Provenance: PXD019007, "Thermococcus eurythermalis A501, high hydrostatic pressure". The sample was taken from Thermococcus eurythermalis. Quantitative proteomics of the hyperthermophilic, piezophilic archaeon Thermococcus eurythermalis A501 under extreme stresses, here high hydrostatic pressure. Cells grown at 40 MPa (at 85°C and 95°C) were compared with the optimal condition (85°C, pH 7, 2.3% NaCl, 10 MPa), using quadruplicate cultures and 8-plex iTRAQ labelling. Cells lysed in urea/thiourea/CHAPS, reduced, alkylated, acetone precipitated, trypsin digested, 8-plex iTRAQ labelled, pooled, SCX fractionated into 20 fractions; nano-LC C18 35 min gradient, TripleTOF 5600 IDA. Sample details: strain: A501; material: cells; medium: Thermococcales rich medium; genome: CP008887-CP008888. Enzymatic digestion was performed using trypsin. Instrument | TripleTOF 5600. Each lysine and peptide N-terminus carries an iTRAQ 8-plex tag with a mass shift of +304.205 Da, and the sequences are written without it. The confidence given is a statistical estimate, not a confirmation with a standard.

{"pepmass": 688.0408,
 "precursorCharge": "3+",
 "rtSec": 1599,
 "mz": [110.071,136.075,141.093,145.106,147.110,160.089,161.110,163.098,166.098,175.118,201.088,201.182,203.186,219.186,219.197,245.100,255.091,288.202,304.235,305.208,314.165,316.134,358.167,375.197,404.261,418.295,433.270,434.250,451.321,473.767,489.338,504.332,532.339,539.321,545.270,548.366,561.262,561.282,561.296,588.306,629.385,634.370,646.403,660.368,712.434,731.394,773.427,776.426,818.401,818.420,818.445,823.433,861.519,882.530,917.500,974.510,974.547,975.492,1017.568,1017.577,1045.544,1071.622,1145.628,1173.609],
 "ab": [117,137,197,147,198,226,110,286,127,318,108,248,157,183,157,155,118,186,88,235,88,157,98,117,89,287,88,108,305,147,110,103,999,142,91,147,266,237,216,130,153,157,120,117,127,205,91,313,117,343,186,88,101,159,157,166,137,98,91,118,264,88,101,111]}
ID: INPM(+15.99)IGAAGVSAVPMSAR 99%
Calculated monoisotopic mass: 2061.1018 Da
Matched intensity: 38%
Bond coverage: 12 of 17
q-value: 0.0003
Protein: Glutaconyl-CoA decarboxylase subunit beta (TEU_04770, A0A097QT92)
Protein positions: 320-337
Protein's organism: Thermococcus eurythermalis
Stretches of unproven order: G6-A7, A12-V13, P14-A17
Fragment ions: y1 175.12, int PMS 316.13, b1 418.30, b2 532.34, y5 561.28, b3 629.39, b4-CH4SO 712.43, y7 731.39, b4 776.43, y8 818.42, b6-CH4SO 882.53, y9 917.50, y10 974.51, b7 1017.57, y11 1045.54, b9 1145.63, y13 1173.61